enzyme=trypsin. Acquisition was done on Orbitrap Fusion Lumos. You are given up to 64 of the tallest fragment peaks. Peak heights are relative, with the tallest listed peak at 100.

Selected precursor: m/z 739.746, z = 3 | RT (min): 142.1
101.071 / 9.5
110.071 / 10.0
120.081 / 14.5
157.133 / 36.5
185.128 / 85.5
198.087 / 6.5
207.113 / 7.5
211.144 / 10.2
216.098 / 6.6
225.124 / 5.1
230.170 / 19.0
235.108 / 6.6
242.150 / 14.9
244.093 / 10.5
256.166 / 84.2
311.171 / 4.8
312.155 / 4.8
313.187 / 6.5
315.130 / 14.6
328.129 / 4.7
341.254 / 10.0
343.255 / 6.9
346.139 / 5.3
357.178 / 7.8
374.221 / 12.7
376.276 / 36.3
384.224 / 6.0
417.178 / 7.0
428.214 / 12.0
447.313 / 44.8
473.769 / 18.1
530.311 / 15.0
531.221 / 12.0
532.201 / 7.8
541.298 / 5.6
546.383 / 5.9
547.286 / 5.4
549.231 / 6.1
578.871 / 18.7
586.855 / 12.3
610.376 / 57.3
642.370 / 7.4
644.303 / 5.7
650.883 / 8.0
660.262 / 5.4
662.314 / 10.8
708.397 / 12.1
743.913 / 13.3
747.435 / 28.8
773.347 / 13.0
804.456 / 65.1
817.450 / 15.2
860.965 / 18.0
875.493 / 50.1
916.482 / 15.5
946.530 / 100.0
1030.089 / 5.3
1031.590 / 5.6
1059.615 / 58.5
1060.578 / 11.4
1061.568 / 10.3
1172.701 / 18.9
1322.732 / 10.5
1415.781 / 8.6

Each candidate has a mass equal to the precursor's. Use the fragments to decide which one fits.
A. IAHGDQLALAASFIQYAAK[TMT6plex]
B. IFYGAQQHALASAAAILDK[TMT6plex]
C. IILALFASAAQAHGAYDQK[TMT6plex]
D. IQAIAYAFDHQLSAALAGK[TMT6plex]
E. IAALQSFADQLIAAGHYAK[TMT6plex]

The answer is IAALQSFADQLIAAGHYAK[TMT6plex], option E. b and y ions that find a matching peak: 4 for A, 1 for B, 1 for C, 5 for D and 21 for E.

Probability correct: 99%
Labelled peaks: 376.28 y(1), 447.31 y(2), 610.38 y(3), 747.44 y(4), 374.22 y(4)^2, 804.46 y(5), 875.49 y(6), 946.53 y(7), 473.77 y(7)^2, 1059.62 y(8), 530.31 y(8)^2, 1172.70 y(9), 586.86 y(9)^2, 650.88 y(10)^2, 1415.78 y(11), 708.40 y(11)^2, 743.91 y(12)^2, 817.45 y(13)^2, 860.97 y(14)^2, 185.13 b(2), 256.17 b(3), 642.37 y(10)-NH3^2, 916.48 y(15)-NH3^2, 157.13 a(2), 198.09 int. QS-H2O, 207.11 int. SF-CO, 216.10 int. QS, 235.11 int. SF, 242.15 int. LQ, 244.09 int. DQ, 313.19 int. ALQ, 315.13 int. ADQ, 357.18 int. DQL, 384.22 int. AALQ, 428.21 int. ADQL, 101.07 Q immonium, 110.07 H immonium, 120.08 F immonium, 230.17 intact tag